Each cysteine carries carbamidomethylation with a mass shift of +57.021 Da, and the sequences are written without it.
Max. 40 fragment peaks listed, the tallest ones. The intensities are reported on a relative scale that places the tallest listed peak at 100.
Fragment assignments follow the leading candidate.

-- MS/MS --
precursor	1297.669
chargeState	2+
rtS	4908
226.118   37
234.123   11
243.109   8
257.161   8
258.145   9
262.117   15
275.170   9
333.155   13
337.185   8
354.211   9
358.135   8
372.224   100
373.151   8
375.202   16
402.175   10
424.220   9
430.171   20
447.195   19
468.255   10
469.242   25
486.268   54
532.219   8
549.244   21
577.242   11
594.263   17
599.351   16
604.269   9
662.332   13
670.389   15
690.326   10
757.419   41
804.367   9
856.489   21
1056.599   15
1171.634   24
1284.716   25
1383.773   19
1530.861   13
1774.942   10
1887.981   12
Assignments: internal PQ = 226.118, internal NF-28 = 234.123, internal QN = 243.109, y2-18 = 257.161, y2-17 = 258.145, internal NF = 262.117, y2 = 275.170, b3 = 333.155, y3-18 = 354.211, internal NDQ = 358.135, y3 = 372.224, internal NFL = 375.202, b4-17 = 430.171, b4 = 447.195, y4-18 = 468.255, y4-17 = 469.242, y4 = 486.268, b5-17 = 577.242, b5 = 594.263, y5 = 599.351, y6 = 670.389, b6-17 = 690.326, y7 = 757.419, b7-17 = 804.367, y8 = 856.489, y10 = 1056.599, y11 = 1171.634, y12 = 1284.716, y13 = 1383.773, y14 = 1530.861, y17 = 1887.981
Proposed peptide: FGQNFLNDQFVIDSIVSAINPQK [high]
Modified residues: none
Elemental formula: C118H180N30O36
Calculated mass: 2593.3177 Da
Matched intensity: 87%
Bonds covered: 16 of 22
Protein match: Ribosomal RNA small subunit methyltransferase A (rsmA, Q8XA14)
Protein positions: 15-37
Species: Escherichia coli
Neutral mass: 2593.323 Da
Order not shown by the fragments: F1-Q3, N7-Q9, S14-I15, Q22-K23

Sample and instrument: Organism(s): Escherichia coli. The sample was digested using trypsin. Instrument = Q Exactive; fragmentation = HCD.